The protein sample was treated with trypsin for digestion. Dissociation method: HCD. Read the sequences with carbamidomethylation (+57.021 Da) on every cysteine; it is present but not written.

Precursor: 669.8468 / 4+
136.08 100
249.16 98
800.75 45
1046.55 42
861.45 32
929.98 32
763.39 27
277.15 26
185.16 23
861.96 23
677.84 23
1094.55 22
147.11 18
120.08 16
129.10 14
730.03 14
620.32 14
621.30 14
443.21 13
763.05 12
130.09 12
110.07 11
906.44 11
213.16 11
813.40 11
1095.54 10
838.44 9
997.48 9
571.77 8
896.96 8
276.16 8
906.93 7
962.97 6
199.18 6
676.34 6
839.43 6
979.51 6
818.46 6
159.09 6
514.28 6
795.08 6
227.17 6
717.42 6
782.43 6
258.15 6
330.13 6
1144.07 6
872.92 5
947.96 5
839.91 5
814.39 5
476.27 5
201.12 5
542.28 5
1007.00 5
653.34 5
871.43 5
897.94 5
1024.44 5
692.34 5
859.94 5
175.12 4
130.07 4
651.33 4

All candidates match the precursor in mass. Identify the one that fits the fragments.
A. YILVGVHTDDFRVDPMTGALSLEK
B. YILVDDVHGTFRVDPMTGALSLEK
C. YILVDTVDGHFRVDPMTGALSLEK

B
Matching the b and y ions to the spectrum gives 17 for A, 19 for B and 16 for C.

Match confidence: secure
Fragment ions:
imm(Y)	136.08
a2	249.16
y22^3+	800.75
y10	1046.55
y16^2+	861.45
b16^2+	929.98
b21^3+	763.39
b2	277.15
int LV-28	185.16
y20^2+	1094.55
y1	147.11
imm(F)	120.08
y1-18	129.10
y20^3+	730.03
b16^3+	620.32
int LVDD	443.21
y21^3+	763.05
y1-17	130.09
imm(H)	110.07
int LV	213.16
b10-18	1095.54
y23^3+	838.44
y2	276.16
int IL-28	199.18
y18^2+	979.51
y8	818.46
int IL	227.17
y7	717.42
y2-18	258.15
y21^2+	1144.07
y4	476.27
int LS	201.12
y18^3+	653.34
y2-17^2+	130.07